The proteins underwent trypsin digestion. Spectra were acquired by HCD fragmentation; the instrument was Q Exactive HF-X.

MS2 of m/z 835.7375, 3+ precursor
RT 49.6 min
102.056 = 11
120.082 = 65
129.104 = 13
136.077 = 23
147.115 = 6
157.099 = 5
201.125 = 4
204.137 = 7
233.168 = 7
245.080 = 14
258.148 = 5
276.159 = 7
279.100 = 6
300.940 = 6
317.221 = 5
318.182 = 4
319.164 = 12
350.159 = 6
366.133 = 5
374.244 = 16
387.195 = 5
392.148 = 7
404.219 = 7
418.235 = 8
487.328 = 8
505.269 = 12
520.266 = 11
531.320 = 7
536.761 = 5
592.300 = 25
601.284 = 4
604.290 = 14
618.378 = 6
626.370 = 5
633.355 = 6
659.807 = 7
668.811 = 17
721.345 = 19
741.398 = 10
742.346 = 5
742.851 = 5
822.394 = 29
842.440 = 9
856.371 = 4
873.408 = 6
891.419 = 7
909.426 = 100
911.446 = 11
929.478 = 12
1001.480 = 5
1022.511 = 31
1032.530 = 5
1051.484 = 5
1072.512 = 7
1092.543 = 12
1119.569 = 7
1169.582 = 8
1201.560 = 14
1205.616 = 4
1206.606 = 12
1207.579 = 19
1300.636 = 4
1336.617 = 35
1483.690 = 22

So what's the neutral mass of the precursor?
Using (m/z − 1.00728) × 3, the mass is 2504.191 Da.

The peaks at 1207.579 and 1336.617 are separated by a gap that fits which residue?
The interval measures 129.038 and matches glutamate (E), residue mass 129.043.

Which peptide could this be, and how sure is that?
GVVDRVDTSYDEFISTESTQEK 99%

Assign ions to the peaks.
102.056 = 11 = Imm-E
120.082 = 65 = Imm-F
129.104 = 13 = a2
136.077 = 23 = Imm-Y
147.115 = 6 = y1
157.099 = 5 = b2
201.125 = 4 = internal-IS
204.137 = 7 = n/a
233.168 = 7 = n/a
245.080 = 14 = internal-DE
258.148 = 5 = y2-H2O
276.159 = 7 = y2
279.100 = 6 = internal-YD
300.940 = 6 = n/a
317.221 = 5 = n/a
318.182 = 4 = n/a
319.164 = 12 = n/a
350.159 = 6 = n/a
366.133 = 5 = internal-SYD
374.244 = 16 = n/a
387.195 = 5 = y3-NH3
392.148 = 7 = internal-DEF
404.219 = 7 = y3
418.235 = 8 = n/a
487.328 = 8 = n/a
505.269 = 12 = y4
520.266 = 11 = n/a
531.320 = 7 = n/a
536.761 = 5 = n/a
592.300 = 25 = y5
601.284 = 4 = n/a
604.290 = 14 = b11^2+
618.378 = 6 = n/a
626.370 = 5 = b6
633.355 = 6 = n/a
659.807 = 7 = b12-H2O^2+
668.811 = 17 = b12^2+
721.345 = 19 = y6
741.398 = 10 = b7
742.346 = 5 = b13^2+
742.851 = 5 = b13^2+ M+1
822.394 = 29 = y7
842.440 = 9 = b8
856.371 = 4 = n/a
873.408 = 6 = n/a
891.419 = 7 = y8-H2O
909.426 = 100 = y8
911.446 = 11 = n/a
929.478 = 12 = b9
1001.480 = 5 = n/a
1022.511 = 31 = y9
1032.530 = 5 = n/a
1051.484 = 5 = n/a
1072.512 = 7 = n/a
1092.543 = 12 = b10
1119.569 = 7 = n/a
1169.582 = 8 = y10
1201.560 = 14 = n/a
1205.616 = 4 = n/a
1206.606 = 12 = n/a
1207.579 = 19 = b11
1300.636 = 4 = n/a
1336.617 = 35 = b12
1483.690 = 22 = b13

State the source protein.
ATP-binding cassette domain-containing protein (KII88_06350, A0AB35G047, Leuconostoc gelidum), residues 514 to 535 (shared; other genes: 1).

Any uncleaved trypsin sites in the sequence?
Uncut after R5; total 1.